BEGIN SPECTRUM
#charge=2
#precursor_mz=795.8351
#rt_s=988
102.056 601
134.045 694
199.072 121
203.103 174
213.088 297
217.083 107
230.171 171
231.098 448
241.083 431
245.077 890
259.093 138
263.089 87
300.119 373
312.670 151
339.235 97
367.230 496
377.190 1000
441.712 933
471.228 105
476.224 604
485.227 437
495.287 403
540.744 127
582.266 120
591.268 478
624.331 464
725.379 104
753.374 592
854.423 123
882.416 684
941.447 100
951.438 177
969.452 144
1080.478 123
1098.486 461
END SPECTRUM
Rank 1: [+229.1629]-HQEEESETEED
Match probability: 0.99
Could also be: none found
Molecular formula: C60[13C]4H96N15[15N]O31 | Mass error: +1.5 ppm | Bonds covered: 9 of 10 | From protein: Filaggrin-2 (FLG2, Q5D862) | Protein positions: 108-118
Peak assignments:
ion	m/z
Imm-E	102.06
y1	134.05
ES-H2O internal	199.07
ET-CO internal	203.10
ET-H2O internal	213.09
ES internal	217.08
tag ion	230.17
ET internal	231.10
EE-H2O internal	241.08
y2-H2O	245.08
EE internal	259.09
y2	263.09
a1	339.24
b1	367.23
b5++	441.71
b6-H2O++	476.22
b6++	485.23
b2	495.29
b7-H2O++	540.74
b8-H2O++	591.27
b3	624.33
a4	725.38
b4	753.37
a5	854.42
b5	882.42
b6-H2O	951.44
b6	969.45
b7-H2O	1080.48
b7	1098.49

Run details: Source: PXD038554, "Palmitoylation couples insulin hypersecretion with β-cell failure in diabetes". The sample derives from Mus musculus. Sample conditions: material: pancreatic islets; extract: acyl-RAC palmitoylated protein enrichment. Proteins were digested with trypsin. The data come from Q Exactive HF.